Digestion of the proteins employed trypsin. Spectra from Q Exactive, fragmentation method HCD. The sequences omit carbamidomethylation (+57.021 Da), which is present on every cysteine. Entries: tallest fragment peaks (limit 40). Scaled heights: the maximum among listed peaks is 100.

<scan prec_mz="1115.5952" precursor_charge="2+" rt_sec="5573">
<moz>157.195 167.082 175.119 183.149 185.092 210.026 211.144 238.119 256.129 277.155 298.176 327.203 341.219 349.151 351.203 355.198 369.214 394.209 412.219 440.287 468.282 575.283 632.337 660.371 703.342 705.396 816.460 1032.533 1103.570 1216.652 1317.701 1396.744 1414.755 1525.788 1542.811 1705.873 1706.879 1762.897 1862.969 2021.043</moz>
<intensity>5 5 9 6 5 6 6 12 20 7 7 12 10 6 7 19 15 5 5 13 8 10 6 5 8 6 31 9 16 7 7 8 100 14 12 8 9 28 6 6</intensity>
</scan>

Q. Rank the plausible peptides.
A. IPSAVGYQPTLATDLASLQER
Probability: 99%
Could also be: nothing close

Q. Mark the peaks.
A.
* 167.082 = internal-PS-H2O
* 175.119 = y1
* 183.149 = a2
* 185.092 = internal-PS
* 211.144 = b2
* 238.119 = internal-PSA-H2O
* 256.129 = internal-PSA
* 298.176 = b3
* 341.219 = a4
* 349.151 = internal-GYQ
* 351.203 = b4-H2O
* 355.198 = internal-PSAV
* 369.214 = b4
* 412.219 = internal-PSAVG
* 440.287 = a5
* 468.282 = b5
* 575.283 = internal-PSAVGY
* 632.337 = y5
* 816.460 = y7
* 1032.533 = y9
* 1103.570 = y10
* 1216.652 = y11
* 1317.701 = y12
* 1396.744 = y13-H2O
* 1414.755 = y13
* 1525.788 = y14-NH3
* 1542.811 = y14
* 1705.873 = y15
* 1706.879 = y15 iso1
* 1762.897 = y16

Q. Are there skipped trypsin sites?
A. None present.